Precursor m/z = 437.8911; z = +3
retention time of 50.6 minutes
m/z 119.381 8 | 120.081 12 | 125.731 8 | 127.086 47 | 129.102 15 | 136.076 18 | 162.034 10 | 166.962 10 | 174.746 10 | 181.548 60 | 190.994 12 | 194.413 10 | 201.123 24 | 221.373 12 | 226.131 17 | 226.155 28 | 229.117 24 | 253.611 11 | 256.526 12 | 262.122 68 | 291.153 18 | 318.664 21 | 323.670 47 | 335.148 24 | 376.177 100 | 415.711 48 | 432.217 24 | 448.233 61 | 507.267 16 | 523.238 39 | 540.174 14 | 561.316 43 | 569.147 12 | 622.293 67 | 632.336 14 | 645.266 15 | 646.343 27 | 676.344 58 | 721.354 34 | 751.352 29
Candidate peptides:
1) NRHDLDLIC[+57.0215]R (99%)
Elemental formula: C53H90N20O17S
Calculated monoisotopic mass: 1310.6514 Da
Bond coverage: 5 of 9
Protein's organism: Mus musculus
Specificity: one end was not made by the enzyme
Residues the ladder does not order: N1-D4, C9-R10
Ions assigned:
int(DL-CO)	201.123
int(DL)	229.117
b4-NH3 2+	253.611
b4 2+	262.122
b5 2+	318.664
y2	335.148
b6 2+	376.177
prec-NH3 3+	432.217
y3	448.233
b4	523.238
y4	561.316
y5	676.344
b6	751.352

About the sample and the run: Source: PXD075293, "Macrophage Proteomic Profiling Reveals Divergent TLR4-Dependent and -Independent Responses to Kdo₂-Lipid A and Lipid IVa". Origin (species): Mus musculus. Immortalized mouse bone-marrow-derived macrophages were stimulated with hexa-acylated Kdo2-lipid A or tetra-acylated lipid IVa extracellularly, by transfection, or by Pam3CSK4 priming followed by transfection (non-canonical inflammasome stimulation), and profiled by label-free proteomics. These runs are a pilot comparing acyloxyacyl hydrolase (AOAH) knockout and wild-type macrophages under double stimulation with Kdo2-lipid A. Experimental condition: strain: immortalized bone-marrow-derived macrophages (iBMDM); material: cells; genotype: AOAH knockout; treatment: Pam3CSK4 priming then transfected Kdo2-lipid A (double stimulation); time: 6 h priming then 24 h transfection. The peptides come from proteins digested with trypsin. Acquired on LTQ Orbitrap Elite with HCD.